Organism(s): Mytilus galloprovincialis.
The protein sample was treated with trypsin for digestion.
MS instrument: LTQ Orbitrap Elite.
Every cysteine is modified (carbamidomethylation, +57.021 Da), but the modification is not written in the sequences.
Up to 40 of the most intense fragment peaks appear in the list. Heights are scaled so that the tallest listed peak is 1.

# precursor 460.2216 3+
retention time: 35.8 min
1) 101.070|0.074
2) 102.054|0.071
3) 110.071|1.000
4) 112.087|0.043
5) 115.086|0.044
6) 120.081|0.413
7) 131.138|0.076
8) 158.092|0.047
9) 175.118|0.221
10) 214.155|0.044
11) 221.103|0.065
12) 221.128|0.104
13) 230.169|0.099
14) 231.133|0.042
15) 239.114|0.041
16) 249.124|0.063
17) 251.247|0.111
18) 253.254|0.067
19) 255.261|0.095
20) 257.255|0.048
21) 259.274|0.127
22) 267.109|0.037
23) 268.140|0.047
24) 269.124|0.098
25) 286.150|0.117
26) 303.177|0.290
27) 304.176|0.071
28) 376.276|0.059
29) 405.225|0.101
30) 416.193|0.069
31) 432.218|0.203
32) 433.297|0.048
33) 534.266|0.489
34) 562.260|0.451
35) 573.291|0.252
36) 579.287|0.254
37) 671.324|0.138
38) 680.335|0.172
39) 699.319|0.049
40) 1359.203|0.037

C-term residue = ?
R (arginine).

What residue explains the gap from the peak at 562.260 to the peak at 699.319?
A difference of 137.059 is observed; it matches histidine (H), residue mass 137.059.

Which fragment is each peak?
175.118 = y1 | 303.177 = y2 | 432.218 = y3 | 579.287 = y4 | 680.335 = y5 | 304.176 = b2 | 562.260 = b4 | 699.319 = b5 | 158.092 = y1-NH3 | 286.150 = y2-NH3 | 416.193 = b3-NH3 | 405.225 = a3 | 534.266 = a4 | 671.324 = a5 | 221.103 = internal-HT-H2O | 221.128 = internal-TF-CO | 239.114 = internal-HT | 249.124 = internal-TF | 267.109 = internal-EH | 101.070 = imm. Q | 102.054 = imm. E | 110.071 = imm. H | 112.087 = imm. R-NH3 | 120.081 = imm. F

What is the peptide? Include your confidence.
{"FREEHTFEQR": "secure, 99%"}

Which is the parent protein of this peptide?
GABA(A) receptor-associated protein (MGAL_10B045877, A0A8B6FYT9), residues 5 to 14.

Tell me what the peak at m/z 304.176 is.
Ion: b2. m/z: 304.176. Corresponds to the first 2 residues (FR), charge 1+.

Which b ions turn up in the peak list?
b2, b4 and b5.

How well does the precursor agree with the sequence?
The error is +0.3 ppm, given a calculated m/z of 460.2215.